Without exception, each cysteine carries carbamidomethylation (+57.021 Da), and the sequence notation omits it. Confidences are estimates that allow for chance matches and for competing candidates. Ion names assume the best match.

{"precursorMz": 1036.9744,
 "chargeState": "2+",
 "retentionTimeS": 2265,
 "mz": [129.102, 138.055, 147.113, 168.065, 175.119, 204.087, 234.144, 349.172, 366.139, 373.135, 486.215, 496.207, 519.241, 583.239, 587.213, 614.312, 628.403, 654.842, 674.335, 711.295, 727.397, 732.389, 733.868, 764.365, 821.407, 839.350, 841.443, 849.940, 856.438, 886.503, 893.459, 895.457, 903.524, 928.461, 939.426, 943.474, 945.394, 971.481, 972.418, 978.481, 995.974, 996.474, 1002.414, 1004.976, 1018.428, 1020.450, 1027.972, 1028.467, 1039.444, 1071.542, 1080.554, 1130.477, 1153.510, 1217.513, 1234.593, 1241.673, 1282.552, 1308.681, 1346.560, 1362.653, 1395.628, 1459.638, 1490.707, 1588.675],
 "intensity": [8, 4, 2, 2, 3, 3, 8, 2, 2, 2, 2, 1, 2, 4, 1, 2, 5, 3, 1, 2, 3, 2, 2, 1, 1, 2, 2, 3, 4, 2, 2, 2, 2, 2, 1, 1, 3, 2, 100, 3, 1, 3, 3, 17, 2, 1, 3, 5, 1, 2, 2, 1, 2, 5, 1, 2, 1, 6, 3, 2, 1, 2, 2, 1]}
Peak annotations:
m/z 1004.98: prec-64(2+)
m/z 129.10: y1-18
m/z 234.14: y2
m/z 1217.51: y10
m/z 1028.47: prec-17(2+)
m/z 583.24: y5
m/z 856.44: b7
m/z 1002.41: y8
m/z 1027.97: prec-18(2+)
m/z 727.40: b6
m/z 1346.56: y11
m/z 1459.64: y12
m/z 519.24: y5-64
m/z 839.35: y7
m/z 349.17: y3
m/z 147.11: y1
m/z 1153.51: y10-64
m/z 711.30: y6
m/z 1490.71: b12
m/z 614.31: b5
m/z 1071.54: b9
m/z 373.14: internal NEE
m/z 486.22: internal INEE
m/z 1362.65: b11
m/z 496.21: y4
m/z 1588.68: y13
m/z 943.47: b8
m/z 1234.59: b10
m/z 1395.63: y12-64
m/z 1130.48: y9
m/z 1282.55: y11-64
Interpretation: KINEELESQYQQSM(+15.99)DSK (0.99)
Calculated monoisotopic mass: 2071.9368 Da | Organism: Homo sapiens

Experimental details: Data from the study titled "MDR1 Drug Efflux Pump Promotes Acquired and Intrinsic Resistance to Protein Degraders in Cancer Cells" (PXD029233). Organism(s): Homo sapiens. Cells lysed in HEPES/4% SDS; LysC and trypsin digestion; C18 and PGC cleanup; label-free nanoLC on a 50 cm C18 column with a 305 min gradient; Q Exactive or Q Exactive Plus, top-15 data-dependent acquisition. The digest was prepared with trypsin. Note that fragmentation was by HCD.